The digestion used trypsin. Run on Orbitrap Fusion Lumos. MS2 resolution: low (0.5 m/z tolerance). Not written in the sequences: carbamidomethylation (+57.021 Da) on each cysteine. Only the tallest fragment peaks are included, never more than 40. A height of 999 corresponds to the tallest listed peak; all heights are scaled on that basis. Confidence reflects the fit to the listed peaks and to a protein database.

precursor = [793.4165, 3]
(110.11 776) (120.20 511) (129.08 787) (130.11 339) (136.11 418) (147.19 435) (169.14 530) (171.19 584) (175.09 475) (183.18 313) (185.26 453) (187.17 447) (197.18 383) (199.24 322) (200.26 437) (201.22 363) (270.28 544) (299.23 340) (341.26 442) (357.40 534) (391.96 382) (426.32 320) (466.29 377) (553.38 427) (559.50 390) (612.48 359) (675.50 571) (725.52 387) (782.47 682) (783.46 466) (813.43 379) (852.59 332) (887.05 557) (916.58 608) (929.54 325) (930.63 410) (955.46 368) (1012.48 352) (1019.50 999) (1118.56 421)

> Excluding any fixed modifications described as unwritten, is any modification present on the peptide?
Yes. Present: oxidation on M9 and dioxidation on W21.

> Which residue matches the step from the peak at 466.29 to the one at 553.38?
Observed difference: 87.09. Matching residue: serine (S). Residue mass: 87.03.

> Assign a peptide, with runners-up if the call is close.
RVVVTGLGM(+15.99)LSPVGNTVESTW(+31.99)K
Reliability: 85%
Also possible: anything else, probability 15%

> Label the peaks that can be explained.
129.08 is a1 or y1-H2O, 147.19 is y1, 391.96 is b8(2+), 466.29 is y3, 553.38 is y4, 612.48 is b6, 725.52 is b7 or y13(2+), 782.47 is b8, 929.54 is b9, 1012.48 is y19(2+)

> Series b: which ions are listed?
b6, b8 and b9.